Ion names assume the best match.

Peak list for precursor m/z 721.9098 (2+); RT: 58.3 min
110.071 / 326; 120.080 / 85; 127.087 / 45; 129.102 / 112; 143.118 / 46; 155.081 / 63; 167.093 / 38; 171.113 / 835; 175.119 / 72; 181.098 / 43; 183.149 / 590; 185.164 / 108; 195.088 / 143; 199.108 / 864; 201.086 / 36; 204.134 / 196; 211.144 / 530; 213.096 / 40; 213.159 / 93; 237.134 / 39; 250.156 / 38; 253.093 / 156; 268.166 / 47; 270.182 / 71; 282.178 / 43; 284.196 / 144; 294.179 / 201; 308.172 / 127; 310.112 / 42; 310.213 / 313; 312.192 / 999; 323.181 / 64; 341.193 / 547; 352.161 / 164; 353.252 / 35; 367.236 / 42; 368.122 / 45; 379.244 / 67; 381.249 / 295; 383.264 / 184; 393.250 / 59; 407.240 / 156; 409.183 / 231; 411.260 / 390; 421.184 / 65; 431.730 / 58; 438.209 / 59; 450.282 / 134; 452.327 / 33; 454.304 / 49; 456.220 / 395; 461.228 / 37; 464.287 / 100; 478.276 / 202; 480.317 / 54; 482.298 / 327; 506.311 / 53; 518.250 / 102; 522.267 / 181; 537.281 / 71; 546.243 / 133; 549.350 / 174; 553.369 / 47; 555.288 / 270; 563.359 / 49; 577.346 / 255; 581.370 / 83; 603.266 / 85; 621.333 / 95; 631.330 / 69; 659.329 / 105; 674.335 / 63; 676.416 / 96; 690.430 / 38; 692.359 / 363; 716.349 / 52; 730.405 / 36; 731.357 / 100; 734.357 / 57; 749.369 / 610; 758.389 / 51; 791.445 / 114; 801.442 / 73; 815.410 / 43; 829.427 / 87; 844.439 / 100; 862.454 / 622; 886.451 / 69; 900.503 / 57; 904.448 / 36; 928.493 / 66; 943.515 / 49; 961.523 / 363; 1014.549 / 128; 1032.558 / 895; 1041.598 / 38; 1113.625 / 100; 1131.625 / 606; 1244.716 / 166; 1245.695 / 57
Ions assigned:
204.134 → y2 +GK
341.193 → y3 +H
456.220 → y4 +D
555.288 → y5 +V
749.369 → y7 +GH
862.454 → y8 +L
431.730 → y8²⁺
961.523 → y9 +V
1032.558 → y10 +A
1131.625 → y11 +V
1244.716 → y12 +I
199.108 → b2 +TP
312.192 → b3 +I
411.260 → b4 +V
482.298 → b5 +A
581.370 → b6 +V
129.102 → y1-H2O
323.181 → y3-H2O
438.209 → y4-H2O
537.281 → y5-H2O
674.335 → y6-H2O
731.357 → y7-H2O
844.439 → y8-H2O
943.515 → y9-H2O
1014.549 → y10-H2O
1113.625 → y11-H2O
181.098 → b2-H2O
294.179 → b3-H2O
393.250 → b4-H2O
464.287 → b5-H2O
563.359 → b6-H2O
171.113 → a2
284.196 → a3
383.264 → a4
454.304 → a5
553.369 → a6
167.093 → internal GH-CO
183.149 → internal PI-CO
185.164 → internal IV-CO
195.088 → internal GH
211.144 → internal PI
213.159 → internal IV
237.134 → internal HV
253.093 → internal DH
270.182 → internal VAV
308.172 → internal LGH
310.112 → internal DHG
310.213 → internal PIV
352.161 → internal HVD
381.249 → internal PIVA
407.240 → internal VLGH
409.183 → internal GHVD
480.317 → internal PIVAV
110.071 → Imm-H
First choice: TPIVAVLGHVDHGK
Est. probability: 99%
Mods: none | Chemical formula: C65H107N19O18 | Calculated mass: 1441.8041 Da | Matched intensity: 78% | Cleavages seen: 10 of 13 | Protein: Probable translation initiation factor IF-2 (infB, A0A8T5C3N7) | Protein positions: 15-28 | Protein's organism: Haloferax volcanii | Neutral mass: 1441.805 Da

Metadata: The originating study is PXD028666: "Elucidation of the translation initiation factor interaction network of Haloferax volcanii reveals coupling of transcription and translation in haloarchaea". The sample was prepared from Haloferax volcanii. Experimental condition: material: cytoplasmic extract, nickel affinity eluate; extract: His6-tag co-affinity isolation, tryptic digest. The digestion used trypsin. Recorded with HCD fragmentation (instrument: LTQ Orbitrap Velos).